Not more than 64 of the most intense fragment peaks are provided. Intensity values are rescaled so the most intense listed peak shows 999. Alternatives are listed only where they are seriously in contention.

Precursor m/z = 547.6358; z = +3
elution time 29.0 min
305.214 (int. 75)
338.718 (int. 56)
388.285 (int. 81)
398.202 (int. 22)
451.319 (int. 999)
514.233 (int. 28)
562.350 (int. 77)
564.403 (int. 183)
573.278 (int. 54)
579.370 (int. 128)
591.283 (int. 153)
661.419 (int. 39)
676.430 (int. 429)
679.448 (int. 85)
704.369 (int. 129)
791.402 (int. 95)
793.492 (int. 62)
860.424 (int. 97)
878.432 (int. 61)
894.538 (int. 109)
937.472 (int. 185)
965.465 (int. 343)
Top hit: RYPSSISSSPQK[+304.2071] (0.99)
Modified residues: a TMTpro tag on K12
Calculated mass: 1639.8854 Da
Share of listed intensity explained: 79%
Backbone bonds with an ion: 6 of 11
From protein: Ubiquitin-associated protein 2-like (UBAP2L, Q14157)
Measured neutral mass: 1639.886 Da
Residues whose order the peaks leave open: R1-S5, P10-Q11
Annotated peaks:
451.32	y(1)
676.43	y(3)
338.72	y(3)^2+
591.28	b(5)
704.37	b(6)
791.40	b(7)
878.43	b(8)
965.47	b(9)
562.35	y(2)-NH3
573.28	b(5)-H2O
860.42	b(8)-H2O
937.47	a(9)
305.21	tag ion

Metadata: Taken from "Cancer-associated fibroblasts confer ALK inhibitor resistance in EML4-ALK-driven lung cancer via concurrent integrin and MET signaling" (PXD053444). The sample was taken from Homo sapiens. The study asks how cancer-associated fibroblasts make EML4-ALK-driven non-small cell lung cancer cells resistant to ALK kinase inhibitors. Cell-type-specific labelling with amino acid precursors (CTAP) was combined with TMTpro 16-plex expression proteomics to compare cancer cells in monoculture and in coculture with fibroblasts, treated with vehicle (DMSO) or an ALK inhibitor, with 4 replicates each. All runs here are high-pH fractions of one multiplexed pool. Sample details: run type: fraction series; extract: whole proteome (no phospho-enrichment); tmt channels: vehicle (DMSO) or ALK inhibitor (AL1), monoculture or coculture with fibroblasts, 4 replicates each; fraction: 09. Digest: trypsin. Acquisition instrument: Q Exactive.